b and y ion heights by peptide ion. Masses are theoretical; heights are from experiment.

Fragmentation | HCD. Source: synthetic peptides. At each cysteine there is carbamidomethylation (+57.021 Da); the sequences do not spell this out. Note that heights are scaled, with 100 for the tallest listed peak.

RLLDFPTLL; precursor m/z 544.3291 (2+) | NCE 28
```
132.102 / 27.2 = y1
245.186 / 41.2 = y2
371.716 / 6.1 = b6++
422.240 / 6.8 = b7++
443.286 / 8.2 = y4
498.303 / 25.7 = b4
645.372 / 56.8 = b5
843.472 / 100.0 = b7
956.556 / 39.8 = b8
```

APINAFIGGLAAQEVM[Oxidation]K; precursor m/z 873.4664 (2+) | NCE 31
```
147.113 / 28.5 = y1
169.097 / 37.8 = b2
282.181 / 20.3 = b3
294.148 / 35.7 = y2
393.217 / 20.5 = y3
396.224 / 61.4 = b4
467.261 / 50.3 = b5
522.259 / 19.4 = y4
614.330 / 38.8 = b6
650.318 / 11.1 = y5
721.355 / 22.0 = y6
727.414 / 20.4 = b7
792.392 / 21.0 = y7
954.541 / 14.2 = b10
962.498 / 16.1 = y9
1019.519 / 100.0 = y10
1132.603 / 40.3 = y11
1279.672 / 33.4 = y12
1350.709 / 11.8 = y13
1464.752 / 11.7 = y14
```

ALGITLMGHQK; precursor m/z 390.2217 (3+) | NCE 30
```
147.113 / 17.7 = y1
185.128 / 30.6 = b2
242.150 / 7.1 = b3
275.171 / 15.6 = y2
300.650 / 4.6 = y5++
407.716 / 13.6 = y7++
412.230 / 20.4 = y3
469.252 / 49.9 = y4
492.768 / 4.3 = y9++
600.292 / 100.0 = y5
713.376 / 43.1 = y6
814.424 / 84.0 = y7
```

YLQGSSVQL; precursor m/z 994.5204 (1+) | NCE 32
```
260.160 / 100.0 = y2
277.155 / 83.8 = b2
359.229 / 15.2 = y3
405.213 / 98.9 = b3
462.235 / 57.5 = b4
549.267 / 34.7 = b5
636.299 / 27.6 = b6
718.373 / 25.0 = y7
735.367 / 27.7 = b7
863.426 / 12.6 = b8
```

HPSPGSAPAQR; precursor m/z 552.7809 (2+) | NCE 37
```
175.119 / 8.4 = y1
235.119 / 100.0 = b2
392.209 / 31.3 = y8++
435.725 / 4.2 = y9++
471.267 / 15.2 = y4
629.337 / 7.8 = y6
686.358 / 13.0 = y7
783.411 / 52.5 = y8
870.443 / 36.2 = y9
967.496 / 34.1 = y10
```

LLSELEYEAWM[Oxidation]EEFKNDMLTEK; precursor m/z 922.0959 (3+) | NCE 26
```
227.175 / 42.3 = b2
314.207 / 8.3 = b3
443.250 / 14.1 = b4
958.924 / 13.9 = y15++
1040.456 / 56.3 = y16++
1104.977 / 44.5 = y17++
1161.519 / 32.2 = y18++
1226.040 / 19.0 = y19++
1269.556 / 100.0 = y20++
1530.682 / 8.9 = y12
```

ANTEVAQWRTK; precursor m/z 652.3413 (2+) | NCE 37
```
147.113 / 3.2 = y1
186.087 / 41.8 = b2
248.160 / 5.1 = y2
287.135 / 21.0 = b3
359.703 / 1.3 = y5++
395.222 / 3.9 = y6++
404.262 / 14.3 = y3
416.178 / 9.2 = b4
444.756 / 5.3 = y7++
509.277 / 2.1 = y8++
515.246 / 2.3 = b5
559.801 / 5.0 = y9++
586.283 / 0.8 = b6
590.341 / 30.7 = y4
616.823 / 1.9 = y10++
718.399 / 33.6 = y5
789.437 / 100.0 = y6
888.505 / 64.1 = y7
1017.548 / 27.1 = y8
1056.522 / 1.6 = b9
1118.595 / 20.7 = y9
1157.570 / 0.3 = b10
1232.638 / 0.4 = y10
```

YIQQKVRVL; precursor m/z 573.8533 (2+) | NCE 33
```
132.102 / 1.1 = y1
231.170 / 1.7 = y2
277.155 / 16.2 = b2
307.721 / 1.3 = y5++
387.271 / 18.3 = y3
405.213 / 7.5 = b3
435.780 / 10.6 = y7++
458.772 / 20.7 = b7++
486.340 / 28.4 = y4
492.322 / 22.0 = y8++
508.306 / 3.9 = b8++
533.272 / 2.3 = b4
614.435 / 36.6 = y5
742.493 / 56.1 = y6
760.435 / 2.4 = b6
870.552 / 100.0 = y7
916.536 / 1.4 = b7
983.636 / 6.1 = y8
```

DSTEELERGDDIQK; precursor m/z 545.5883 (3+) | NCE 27
```
147.113 / 8.4 = y1
203.066 / 18.4 = b2
275.171 / 2.8 = y2
388.255 / 6.9 = y3
416.220 / 4.3 = y7++
433.157 / 2.0 = b4
480.741 / 8.2 = y8++
503.282 / 2.5 = y4
537.283 / 24.9 = y9++
601.804 / 50.2 = y10++
666.326 / 79.1 = y11++
675.331 / 2.8 = y6
716.849 / 100.0 = y12++
760.365 / 7.7 = y13++
```

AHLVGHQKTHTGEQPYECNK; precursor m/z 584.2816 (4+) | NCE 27
```
209.103 / 29.8 = b2
322.187 / 7.0 = b3
405.676 / 44.9 = y6++
421.186 / 3.8 = y3
466.241 / 16.9 = b13+++
508.927 / 100.0 = b14+++
541.278 / 5.8 = b15+++
550.229 / 14.0 = y4
555.302 / 5.1 = b10++
638.647 / 6.2 = b17+++
671.646 / 9.3 = y17+++
698.858 / 21.0 = b13++
709.341 / 33.6 = y18+++
713.292 / 17.8 = y5
762.887 / 38.0 = b14++
810.345 / 76.3 = y6
```

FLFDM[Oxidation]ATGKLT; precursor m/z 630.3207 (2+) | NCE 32
```
120.066 / 12.0 = y1
261.160 / 100.0 = b2
361.245 / 12.9 = y3
369.197 / 6.4 = y7++
408.228 / 5.2 = b3
418.266 / 28.9 = y4
426.710 / 6.4 = y8++
500.244 / 15.8 = y9++
519.314 / 30.1 = y5
523.255 / 8.8 = b4
556.786 / 6.9 = y10++
590.351 / 26.5 = y6
670.291 / 4.4 = b5
737.386 / 27.9 = y7
741.328 / 4.8 = b6
842.375 / 5.5 = b7
852.413 / 57.9 = y8
899.397 / 5.6 = b8
999.482 / 95.8 = y9
1027.492 / 8.2 = b9
1112.566 / 10.7 = y10
1140.576 / 3.4 = b10
```

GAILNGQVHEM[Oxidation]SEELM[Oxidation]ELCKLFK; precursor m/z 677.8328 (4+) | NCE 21
```
129.066 / 3.4 = b2
147.113 / 1.5 = y1
242.150 / 32.5 = b3
355.234 / 13.8 = b4
469.277 / 3.9 = b5
542.780 / 1.2 = y8++
652.635 / 2.6 = y15+++
685.658 / 2.6 = y16+++
728.344 / 2.1 = y17+++
747.351 / 29.1 = y18+++
785.366 / 90.5 = y19+++
823.060 / 100.0 = y20+++
860.755 / 15.1 = y21+++
978.449 / 1.8 = y15++
```

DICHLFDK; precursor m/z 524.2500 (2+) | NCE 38
```
147.113 / 100.0 = y1
229.118 / 22.6 = b2
262.140 / 59.3 = y2
330.179 / 12.2 = y5++
389.149 / 11.7 = b3
409.208 / 51.3 = y3
410.195 / 45.5 = y6++
466.737 / 6.7 = y7++
522.292 / 51.2 = y4
526.208 / 46.2 = b4
639.292 / 20.8 = b5
659.351 / 41.4 = y5
819.382 / 65.1 = y6
```